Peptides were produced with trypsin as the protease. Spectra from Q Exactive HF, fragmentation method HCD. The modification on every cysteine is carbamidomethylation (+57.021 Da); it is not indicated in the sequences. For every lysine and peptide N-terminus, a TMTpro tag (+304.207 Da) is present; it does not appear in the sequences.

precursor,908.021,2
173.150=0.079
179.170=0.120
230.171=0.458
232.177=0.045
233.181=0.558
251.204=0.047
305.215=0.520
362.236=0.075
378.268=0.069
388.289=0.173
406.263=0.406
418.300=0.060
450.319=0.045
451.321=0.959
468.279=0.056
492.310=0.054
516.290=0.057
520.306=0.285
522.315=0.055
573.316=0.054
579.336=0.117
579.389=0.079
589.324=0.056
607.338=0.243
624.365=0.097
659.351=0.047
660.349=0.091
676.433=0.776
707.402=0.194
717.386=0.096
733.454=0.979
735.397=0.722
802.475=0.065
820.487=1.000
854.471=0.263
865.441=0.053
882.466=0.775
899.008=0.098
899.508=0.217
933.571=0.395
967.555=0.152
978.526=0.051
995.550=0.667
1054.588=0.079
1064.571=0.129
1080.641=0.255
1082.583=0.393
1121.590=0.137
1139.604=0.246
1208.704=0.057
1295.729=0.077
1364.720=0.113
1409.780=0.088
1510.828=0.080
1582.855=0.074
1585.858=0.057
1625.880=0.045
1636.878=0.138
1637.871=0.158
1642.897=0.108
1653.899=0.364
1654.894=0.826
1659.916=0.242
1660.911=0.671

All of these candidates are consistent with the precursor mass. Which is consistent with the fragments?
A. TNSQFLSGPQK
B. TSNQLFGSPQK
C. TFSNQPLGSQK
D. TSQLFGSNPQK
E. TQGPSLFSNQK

A, TNSQFLSGPQK. How many b and y ions match? 18 for A, 14 for B, 7 for C, 7 for D and 5 for E.

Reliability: 99%
Labelled peaks: 305.215 [cleaved tag], 378.268 [a1], 406.263 [b1], 451.321 [y1], 492.310 [a2], 520.306 [b2], 589.324 [b3-H2O], 607.338 [b3], 676.433 [y3], 707.402 [a4], 717.386 [b4-H2O], 733.454 [y4], 735.397 [b4], 802.475 [y5-H2O], 820.487 [y5], 854.471 [a5], 865.441 [b5-NH3], 882.466 [b5], 899.008 [p-H2O++], 899.508 [p-NH3++], 933.571 [y6], 967.555 [a6], 978.526 [b6-NH3], 995.550 [b6], 1054.588 [a7], 1064.571 [b7-H2O], 1080.641 [y7], 1082.583 [b7], 1121.590 [b8-H2O], 1139.604 [b8], 1208.704 [y8], 1295.729 [y9], 1364.720 [b10], 1409.780 [y10]